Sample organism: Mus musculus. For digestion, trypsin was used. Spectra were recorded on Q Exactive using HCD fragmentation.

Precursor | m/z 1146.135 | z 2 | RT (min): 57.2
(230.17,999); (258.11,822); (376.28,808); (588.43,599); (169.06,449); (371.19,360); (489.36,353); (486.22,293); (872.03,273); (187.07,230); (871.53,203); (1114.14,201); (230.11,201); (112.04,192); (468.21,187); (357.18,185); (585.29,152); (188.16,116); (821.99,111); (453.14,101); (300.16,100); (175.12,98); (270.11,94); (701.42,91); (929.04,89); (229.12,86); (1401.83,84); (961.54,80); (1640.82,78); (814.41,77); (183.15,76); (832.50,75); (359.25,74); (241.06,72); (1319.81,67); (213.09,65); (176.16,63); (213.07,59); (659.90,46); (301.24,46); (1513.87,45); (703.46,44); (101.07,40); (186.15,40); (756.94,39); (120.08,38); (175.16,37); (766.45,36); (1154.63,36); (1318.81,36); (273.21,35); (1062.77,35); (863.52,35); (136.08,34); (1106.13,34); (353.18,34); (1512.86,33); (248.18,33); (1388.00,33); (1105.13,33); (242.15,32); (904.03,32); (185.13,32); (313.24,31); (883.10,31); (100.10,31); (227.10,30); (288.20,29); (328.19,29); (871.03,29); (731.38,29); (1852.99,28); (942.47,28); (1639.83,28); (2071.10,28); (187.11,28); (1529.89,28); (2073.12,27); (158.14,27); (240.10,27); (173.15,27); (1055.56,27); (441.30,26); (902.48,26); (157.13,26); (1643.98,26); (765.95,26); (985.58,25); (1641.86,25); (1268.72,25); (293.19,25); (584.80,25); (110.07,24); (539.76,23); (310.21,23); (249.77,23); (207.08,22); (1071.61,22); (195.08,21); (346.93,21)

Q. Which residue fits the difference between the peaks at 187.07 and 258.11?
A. For a gap of 71.04, the match is alanine (A), with residue mass 71.04.

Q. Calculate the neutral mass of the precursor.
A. With 1.00728 as the proton mass, (m/z − 1.00728) × 2 = 2290.255 Da.

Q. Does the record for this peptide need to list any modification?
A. Yes, the peptide is modified: acetylation on the N-terminus, oxidation on M9, a TMT 6/10/11-plex tag on K10 and a TMT 6/10/11-plex tag on K16.

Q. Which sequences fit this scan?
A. (ac)-SGALDVLQM(ox)K(tmt)EEDVLK(tmt)
Probability correct: 99%

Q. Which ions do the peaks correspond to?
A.
* 101.07 = imm(Q)
* 157.13 = internal AL-CO
* 169.06 = b2-H2O+
* 185.13 = internal AL
* 187.07 = b2+
* 229.12 = internal LD
* 230.11 = a3+
* 230.17 = cleaved tag
* 240.10 = b3-H2O+
* 242.15 = internal LQ
* 258.11 = b3+
* 300.16 = internal ALD
* 328.19 = internal LDV
* 353.18 = b4-H2O+
* 357.18 = internal GALD
* 359.25 = y1-NH3+
* 371.19 = b4+
* 376.28 = y1+
* 468.21 = b5-H2O+
* 486.22 = b5+
* 489.36 = y2+
* 585.29 = b6+
* 588.43 = y3+
* 703.46 = y4+
* 731.38 = internal K(tmt)EED
* 832.50 = y5+
* 961.54 = y6+
* 1114.14 = parent-CH4SO++
* 1318.81 = y7+
* 1401.83 = y8-CH4SO+
* 1529.89 = y9-CH4SO+

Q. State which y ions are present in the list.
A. y1, y2, y3, y4, y5, y6 and y7.